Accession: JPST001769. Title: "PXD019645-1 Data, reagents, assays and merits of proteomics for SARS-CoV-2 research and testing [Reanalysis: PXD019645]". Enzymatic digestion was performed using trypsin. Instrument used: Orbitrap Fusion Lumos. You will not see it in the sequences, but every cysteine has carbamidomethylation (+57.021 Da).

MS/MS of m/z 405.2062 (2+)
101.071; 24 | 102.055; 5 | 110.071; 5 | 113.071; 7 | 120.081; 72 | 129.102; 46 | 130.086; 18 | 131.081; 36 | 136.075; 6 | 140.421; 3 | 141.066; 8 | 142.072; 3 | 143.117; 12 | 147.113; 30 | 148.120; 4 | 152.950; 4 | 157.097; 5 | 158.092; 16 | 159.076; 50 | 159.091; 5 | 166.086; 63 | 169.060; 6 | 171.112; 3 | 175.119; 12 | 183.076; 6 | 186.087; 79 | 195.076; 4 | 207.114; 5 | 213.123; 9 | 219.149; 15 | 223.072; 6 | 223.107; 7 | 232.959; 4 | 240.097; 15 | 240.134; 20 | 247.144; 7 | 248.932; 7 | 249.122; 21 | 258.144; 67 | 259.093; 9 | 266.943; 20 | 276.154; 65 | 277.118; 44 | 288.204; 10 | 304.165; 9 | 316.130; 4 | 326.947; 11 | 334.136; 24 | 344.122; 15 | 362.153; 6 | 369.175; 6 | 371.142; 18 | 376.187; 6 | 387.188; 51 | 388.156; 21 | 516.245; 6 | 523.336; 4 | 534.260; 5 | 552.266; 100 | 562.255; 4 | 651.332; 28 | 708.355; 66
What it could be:
1. TGVFEEK	near certain, 99%
PTMs: none | Formula: C36H56N8O13 | Intensity explained: 63% | Bond coverage: 5 of 6 | Observed mass: 808.398 Da | Order taken from the database: F4-E5
Assignments:
102.055 immonium E
120.081 immonium F
129.102 y1-H2O+
130.086 y1-NH3+
131.081 a2+
141.066 b2-H2O+
147.113 y1+
157.097 internal-GV
159.076 b2+
219.149 internal-VF-CO
240.134 b3-H2O+
247.144 internal-VF
249.122 internal-FE-CO
258.144 b3+
259.093 internal-EE
276.154 y2+
277.118 internal-FE
304.165 internal-GVF
376.187 internal-VFE
387.188 y3-H2O+
516.245 b5-H2O+
534.260 b5+
552.266 y4+
651.332 y5+
708.355 y6+